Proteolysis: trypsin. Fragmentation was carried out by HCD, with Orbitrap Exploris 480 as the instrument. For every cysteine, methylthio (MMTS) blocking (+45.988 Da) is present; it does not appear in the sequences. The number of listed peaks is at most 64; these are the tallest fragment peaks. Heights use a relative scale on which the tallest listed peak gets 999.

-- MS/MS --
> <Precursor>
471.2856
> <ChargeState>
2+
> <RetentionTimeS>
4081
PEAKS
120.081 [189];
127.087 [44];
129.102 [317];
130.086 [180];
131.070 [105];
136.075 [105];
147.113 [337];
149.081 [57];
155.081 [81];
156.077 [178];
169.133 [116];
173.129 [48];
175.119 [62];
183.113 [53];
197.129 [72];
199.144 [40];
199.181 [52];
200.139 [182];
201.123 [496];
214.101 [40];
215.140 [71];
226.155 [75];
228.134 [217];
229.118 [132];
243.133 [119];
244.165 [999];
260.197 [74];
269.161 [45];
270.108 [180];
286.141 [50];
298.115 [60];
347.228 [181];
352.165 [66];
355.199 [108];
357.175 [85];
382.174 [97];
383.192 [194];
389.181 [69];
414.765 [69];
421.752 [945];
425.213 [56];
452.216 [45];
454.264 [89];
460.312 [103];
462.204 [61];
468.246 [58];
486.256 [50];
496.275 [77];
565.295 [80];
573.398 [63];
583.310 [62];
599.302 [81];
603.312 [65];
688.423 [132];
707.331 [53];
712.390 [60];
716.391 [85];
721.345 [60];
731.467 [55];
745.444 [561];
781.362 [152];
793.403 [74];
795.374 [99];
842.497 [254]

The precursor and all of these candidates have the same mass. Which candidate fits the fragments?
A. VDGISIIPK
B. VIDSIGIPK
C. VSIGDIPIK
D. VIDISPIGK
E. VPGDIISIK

(E)

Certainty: confident
Ion assignments: y1 at 147.113, y2 at 260.197, y3 at 347.228, y4 at 460.312, y5 at 573.398, y6 at 688.423, y7 at 745.444, y8 at 842.497, y8²⁺ at 421.752, b2 at 197.129, y1-H2O at 129.102, y1-NH3 at 130.086, a2 at 169.133, a3 at 226.155, int(PGD) at 270.108, int(GDI) at 286.141, int(PGDI) at 383.192, int(PGDII) at 496.275, int(PGDIIS) at 583.310